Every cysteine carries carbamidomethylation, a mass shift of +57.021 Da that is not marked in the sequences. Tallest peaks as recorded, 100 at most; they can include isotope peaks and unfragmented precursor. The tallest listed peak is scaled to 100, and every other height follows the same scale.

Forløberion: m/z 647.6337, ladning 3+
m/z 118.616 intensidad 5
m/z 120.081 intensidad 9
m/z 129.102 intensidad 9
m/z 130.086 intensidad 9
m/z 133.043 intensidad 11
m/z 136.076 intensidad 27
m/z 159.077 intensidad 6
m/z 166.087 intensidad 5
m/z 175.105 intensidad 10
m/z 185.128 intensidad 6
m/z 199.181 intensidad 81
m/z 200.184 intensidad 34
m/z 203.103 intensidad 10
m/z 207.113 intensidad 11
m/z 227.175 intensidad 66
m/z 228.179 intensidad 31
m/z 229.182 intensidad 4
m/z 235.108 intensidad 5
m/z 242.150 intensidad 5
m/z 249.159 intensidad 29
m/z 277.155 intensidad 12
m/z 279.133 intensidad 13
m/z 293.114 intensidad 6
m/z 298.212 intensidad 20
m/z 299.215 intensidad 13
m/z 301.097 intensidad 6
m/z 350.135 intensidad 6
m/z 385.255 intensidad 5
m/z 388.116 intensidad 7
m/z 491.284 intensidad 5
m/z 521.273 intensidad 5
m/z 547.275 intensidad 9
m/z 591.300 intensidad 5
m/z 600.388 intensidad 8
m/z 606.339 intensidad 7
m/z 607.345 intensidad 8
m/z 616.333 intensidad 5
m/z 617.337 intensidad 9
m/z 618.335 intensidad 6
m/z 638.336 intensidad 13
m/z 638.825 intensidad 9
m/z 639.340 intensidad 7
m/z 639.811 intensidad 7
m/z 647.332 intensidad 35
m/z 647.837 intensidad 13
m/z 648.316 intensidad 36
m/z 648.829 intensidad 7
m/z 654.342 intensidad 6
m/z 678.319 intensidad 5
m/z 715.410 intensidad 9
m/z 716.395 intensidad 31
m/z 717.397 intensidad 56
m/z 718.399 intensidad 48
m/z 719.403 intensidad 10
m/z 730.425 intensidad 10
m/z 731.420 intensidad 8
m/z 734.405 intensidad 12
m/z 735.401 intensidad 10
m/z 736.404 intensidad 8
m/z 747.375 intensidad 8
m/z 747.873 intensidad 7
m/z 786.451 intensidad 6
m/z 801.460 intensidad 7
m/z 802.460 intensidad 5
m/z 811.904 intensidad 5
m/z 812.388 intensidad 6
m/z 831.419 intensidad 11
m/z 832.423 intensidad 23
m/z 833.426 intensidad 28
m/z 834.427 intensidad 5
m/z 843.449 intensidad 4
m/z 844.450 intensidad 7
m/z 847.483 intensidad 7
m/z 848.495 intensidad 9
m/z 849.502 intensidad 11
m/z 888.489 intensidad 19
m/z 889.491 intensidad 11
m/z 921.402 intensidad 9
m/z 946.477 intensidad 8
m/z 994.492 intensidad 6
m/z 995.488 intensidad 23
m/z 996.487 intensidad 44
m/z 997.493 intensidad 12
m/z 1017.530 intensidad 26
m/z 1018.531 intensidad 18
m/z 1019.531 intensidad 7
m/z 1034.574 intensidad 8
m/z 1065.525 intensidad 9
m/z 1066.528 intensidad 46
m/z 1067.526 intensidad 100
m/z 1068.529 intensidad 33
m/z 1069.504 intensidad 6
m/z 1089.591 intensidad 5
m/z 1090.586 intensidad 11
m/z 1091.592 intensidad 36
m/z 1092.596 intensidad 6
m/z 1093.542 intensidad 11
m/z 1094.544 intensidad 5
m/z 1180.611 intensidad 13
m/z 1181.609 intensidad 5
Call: ASCEDATIFCAN[Deamidated]SKPIR
Assignment confidence: fairly confident
Mods: deamidation on N12; Chemical formula: C80H129N23O29S2; Precursor error: +1.3 ppm; Matched intensity: 8%; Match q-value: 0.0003; Precursor neutral mass: 1939.879 Da; Residues whose order the peaks leave open: A1-S2, D5-A6, T7-I8, S13-K14, P15-R17
Peak assignments:
m/z 120.081: imm(F)
m/z 133.043: imm(C(cam))
m/z 159.077: b2
m/z 301.097: b3-18
m/z 385.255: y3
m/z 547.275: y9^2
m/z 600.388: y5
m/z 654.342: y11^2
m/z 715.410: y6
m/z 747.375: y13^2
m/z 747.873: y13^2 iso1
m/z 786.451: y7
m/z 811.904: y14^2
m/z 946.477: y8
m/z 1093.542: y9
m/z 1094.544: y9 iso1

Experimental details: Origin (species): Scophthalmus maximus. The sample: material: liver lipid droplets; time: 48 hours post-injection; treatment: PBS injection (control). Proteins were cut into peptides with trypsin. Spectra from Q Exactive HF, fragmentation method HCD.